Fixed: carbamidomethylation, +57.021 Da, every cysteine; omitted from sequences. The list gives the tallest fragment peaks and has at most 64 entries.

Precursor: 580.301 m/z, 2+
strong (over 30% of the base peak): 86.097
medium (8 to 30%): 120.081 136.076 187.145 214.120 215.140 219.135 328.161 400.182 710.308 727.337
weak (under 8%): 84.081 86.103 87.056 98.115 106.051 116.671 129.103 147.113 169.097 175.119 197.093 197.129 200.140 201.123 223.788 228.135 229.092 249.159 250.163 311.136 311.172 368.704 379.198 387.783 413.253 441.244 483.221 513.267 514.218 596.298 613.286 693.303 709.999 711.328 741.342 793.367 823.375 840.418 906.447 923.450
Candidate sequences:
1. VNNLGDNITIS [99%]
Modified residues: none
Cleavages seen: 8 of 10
Protein: 60S ribosomal protein L22 (BJF96_g2677, A0A2J8CB22)
Protein positions: 52-62
Protein's organism: Verticillium dahliae
Measured neutral mass: 1158.587 Da
Termini: one end was not made by the enzyme
Peak assignments: 86.10 L/I immonium | 187.15 int(IT-CO) | 328.16 b3 | 214.12 b2 | 219.14 y2 | 215.14 int(IT) | 727.34 b7 | 710.31 b7-NH3 | 400.18 int(NLGD) | 441.24 b4 | 228.14 int(NL) | 106.05 y1 | 413.25 a4 | 923.45 b9-H2O | 87.06 N immonium | 613.29 b6 | 200.14 int(NL-CO) | 197.13 int(IT-H2O) | 840.42 b8 | 197.09 b2-NH3 | 311.14 b3-NH3 | 201.12 y2-H2O | 229.09 int(NN)

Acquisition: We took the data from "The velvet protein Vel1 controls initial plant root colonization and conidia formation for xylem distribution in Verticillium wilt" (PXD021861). Origin (species): Verticillium dahliae JR2. Conditions of this sample: strain: JR2; material: mycelium; medium: potato dextrose medium; time: 72 h growth; extract: GFP-Trap affinity pull-down. Protease used: trypsin. Tandem mass spectra were obtained on Q Exactive HF. Fragment m/z values are singly charged equivalents where a charge could be assigned, and as recorded otherwise.